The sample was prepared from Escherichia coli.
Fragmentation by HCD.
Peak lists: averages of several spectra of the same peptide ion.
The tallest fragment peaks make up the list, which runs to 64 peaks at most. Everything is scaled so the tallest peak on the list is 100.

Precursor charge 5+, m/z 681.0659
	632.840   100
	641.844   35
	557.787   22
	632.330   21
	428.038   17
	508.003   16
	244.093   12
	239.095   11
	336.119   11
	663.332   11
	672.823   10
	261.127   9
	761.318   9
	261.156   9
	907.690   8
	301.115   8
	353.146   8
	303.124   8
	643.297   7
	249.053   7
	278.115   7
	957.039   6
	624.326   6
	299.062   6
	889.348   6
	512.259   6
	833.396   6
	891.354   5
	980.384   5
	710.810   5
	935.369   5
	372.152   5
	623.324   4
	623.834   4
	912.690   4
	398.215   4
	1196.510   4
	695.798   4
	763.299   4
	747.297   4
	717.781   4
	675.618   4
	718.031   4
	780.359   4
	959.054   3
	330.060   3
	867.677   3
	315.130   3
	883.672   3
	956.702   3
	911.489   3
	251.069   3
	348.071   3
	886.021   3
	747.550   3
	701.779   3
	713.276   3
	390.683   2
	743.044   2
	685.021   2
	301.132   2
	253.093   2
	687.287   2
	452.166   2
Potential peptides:
- YGDQAM[Oxidation]AGMDHSQM[Oxidation]MGHMGHGNMNHMNHGGK (prob. 20%)
- YGDQAM[Oxidation]AGMDHSQMM[Oxidation]GHMGHGNMNHMNHGGK (prob. 15%)
- YGDQAM[Oxidation]AGM[Oxidation]DHSQMMGHMGHGNMNHMNHGGK (prob. 15%)
- YGDQAMAGMDHSQM[Oxidation]M[Oxidation]GHMGHGNMNHMNHGGK (prob. 10%)
- none of these (prob. 40%)
Too few site-determining ions to place the modification firmly.
Ions assigned under the best match:
m/z 261.156: y3
m/z 336.119: b3
m/z 390.683: y7++
m/z 398.215: y4
m/z 512.259: y5
m/z 643.297: y6
m/z 687.287: y13-NH3++
m/z 695.798: y13++
m/z 761.318: y14++
m/z 780.359: y7
m/z 883.672: y24+++
m/z 1196.510: y11